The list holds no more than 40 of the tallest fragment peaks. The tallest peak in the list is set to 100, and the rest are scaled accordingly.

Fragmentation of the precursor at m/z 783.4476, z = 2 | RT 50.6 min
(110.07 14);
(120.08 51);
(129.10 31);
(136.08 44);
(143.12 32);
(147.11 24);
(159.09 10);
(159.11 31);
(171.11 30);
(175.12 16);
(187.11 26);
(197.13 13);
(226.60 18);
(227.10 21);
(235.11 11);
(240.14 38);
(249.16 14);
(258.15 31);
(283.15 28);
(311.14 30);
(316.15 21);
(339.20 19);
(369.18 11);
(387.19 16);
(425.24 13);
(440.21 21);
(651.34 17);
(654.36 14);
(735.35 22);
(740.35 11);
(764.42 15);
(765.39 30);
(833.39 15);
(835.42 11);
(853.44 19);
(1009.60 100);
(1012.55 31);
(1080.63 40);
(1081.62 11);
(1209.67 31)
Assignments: y1-H2O (129.10), a2 (143.12), y1 (147.11), b2 (171.11), b3-H2O (240.14), b3 (258.15), int. SVE (316.15), b4-H2O (339.20), int. SVEA (387.19), int. PVEV (425.24), int. PEPVEV (651.34), y9 (1009.60), y10 (1080.63), y11 (1209.67)
Proposed peptide: AVSVEAPEPVEVIVK
ID confidence: probable
PTMs: none
Chemical formula: C71H120N16O23
Calculated mass: 1564.8712 Da
Precursor mass error: +6.0 ppm
Share of listed intensity explained: 45%
Bond coverage: 6 of 14
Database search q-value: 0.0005
Cleavage: one end was not made by the enzyme
Stretches of unproven order: A1-V2, P7-V14

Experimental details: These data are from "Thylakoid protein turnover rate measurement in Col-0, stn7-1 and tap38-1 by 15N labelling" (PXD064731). The origin of the sample is Arabidopsis thaliana. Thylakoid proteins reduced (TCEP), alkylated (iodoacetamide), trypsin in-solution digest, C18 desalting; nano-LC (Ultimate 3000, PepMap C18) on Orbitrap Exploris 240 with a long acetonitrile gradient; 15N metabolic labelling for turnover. Conditions of this sample: strain: Col-0; genotype: wild type; treatment: 15N metabolic labelling. Proteolysis was carried out with trypsin. The peptide ions were fragmented by HCD; the mass spectrometer was Orbitrap Exploris 240.